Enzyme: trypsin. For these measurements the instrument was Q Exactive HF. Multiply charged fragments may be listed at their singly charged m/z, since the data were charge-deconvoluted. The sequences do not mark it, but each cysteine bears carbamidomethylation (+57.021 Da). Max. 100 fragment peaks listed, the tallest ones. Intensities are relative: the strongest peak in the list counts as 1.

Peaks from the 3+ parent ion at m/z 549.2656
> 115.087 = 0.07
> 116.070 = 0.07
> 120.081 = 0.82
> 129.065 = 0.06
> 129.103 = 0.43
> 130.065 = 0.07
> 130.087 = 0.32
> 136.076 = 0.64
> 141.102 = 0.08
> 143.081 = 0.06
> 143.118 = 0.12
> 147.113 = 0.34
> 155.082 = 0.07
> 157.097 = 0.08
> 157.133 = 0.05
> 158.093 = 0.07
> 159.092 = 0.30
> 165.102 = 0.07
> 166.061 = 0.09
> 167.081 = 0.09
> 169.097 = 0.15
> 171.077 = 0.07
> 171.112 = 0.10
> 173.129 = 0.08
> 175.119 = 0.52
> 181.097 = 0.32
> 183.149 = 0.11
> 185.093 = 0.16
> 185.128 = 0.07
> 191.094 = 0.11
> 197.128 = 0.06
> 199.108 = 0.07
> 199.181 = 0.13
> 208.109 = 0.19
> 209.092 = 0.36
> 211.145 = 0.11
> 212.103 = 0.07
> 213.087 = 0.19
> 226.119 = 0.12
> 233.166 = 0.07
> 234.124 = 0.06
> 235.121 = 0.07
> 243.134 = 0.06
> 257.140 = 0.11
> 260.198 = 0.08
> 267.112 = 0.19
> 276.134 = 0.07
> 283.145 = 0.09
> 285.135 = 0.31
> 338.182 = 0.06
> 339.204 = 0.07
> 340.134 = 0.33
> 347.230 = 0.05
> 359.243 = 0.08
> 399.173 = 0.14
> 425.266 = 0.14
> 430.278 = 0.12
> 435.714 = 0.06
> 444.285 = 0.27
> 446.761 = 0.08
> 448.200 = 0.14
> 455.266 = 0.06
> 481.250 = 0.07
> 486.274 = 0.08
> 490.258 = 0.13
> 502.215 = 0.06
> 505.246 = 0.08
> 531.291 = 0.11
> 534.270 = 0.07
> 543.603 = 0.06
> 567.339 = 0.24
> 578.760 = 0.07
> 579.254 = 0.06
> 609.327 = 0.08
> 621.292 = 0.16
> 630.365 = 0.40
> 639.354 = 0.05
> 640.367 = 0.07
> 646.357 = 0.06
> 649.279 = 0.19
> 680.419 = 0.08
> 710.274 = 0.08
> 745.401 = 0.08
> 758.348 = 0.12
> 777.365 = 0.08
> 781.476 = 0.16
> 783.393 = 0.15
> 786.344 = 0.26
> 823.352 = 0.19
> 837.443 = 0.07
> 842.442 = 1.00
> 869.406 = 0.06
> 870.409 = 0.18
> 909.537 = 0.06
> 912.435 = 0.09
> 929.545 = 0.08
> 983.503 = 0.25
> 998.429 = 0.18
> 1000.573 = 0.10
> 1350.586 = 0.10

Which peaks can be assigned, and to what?
y(1)+ +K: 147.113
y(2)+ +L: 260.198
y(3)+ +S: 347.230
y(4)+ +P: 444.285
y(5)+ +W: 630.365
y(6)+ +D: 745.401
y(7)+ +P: 842.442
y(8)++ +H: 490.258
b(2)+ +QP: 226.119
y(1)-H2O+: 129.103
y(1)-NH3+: 130.087
y(8)-H2O++: 481.250
b(2)-H2O+: 208.109
b(2)-NH3+: 209.092
b(3)-NH3+: 340.134
b(4)-H2O+: 502.215
b(5)-H2O+: 649.279
b(6)-H2O+: 786.344
b(8)-H2O+: 998.429
int(PS-CO): 157.097
int(PS-H2O): 167.081
int(PS): 185.093
int(PD): 213.087
int(HP): 235.121
int(FH-CO): 257.140
int(FH): 285.135
int(YFH): 448.200
Imm-F: 120.081
Imm-Y: 136.076
Imm-W: 159.092

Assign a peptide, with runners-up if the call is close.
QPMYFHPDWPSLK [0.99]

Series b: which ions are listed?
b2.

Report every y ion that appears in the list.
y1, y2, y3, y4, y5, y6, y7 and y8.

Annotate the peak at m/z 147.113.
mz=147.113; ion=y(1)+; description=the last residue (K), charge 1+

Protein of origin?
dTDP-3-amino-3,6-dideoxy-alpha-D-galactopyranose transaminase (fdtB1, A0ABY3YU53), residues 304 to 316.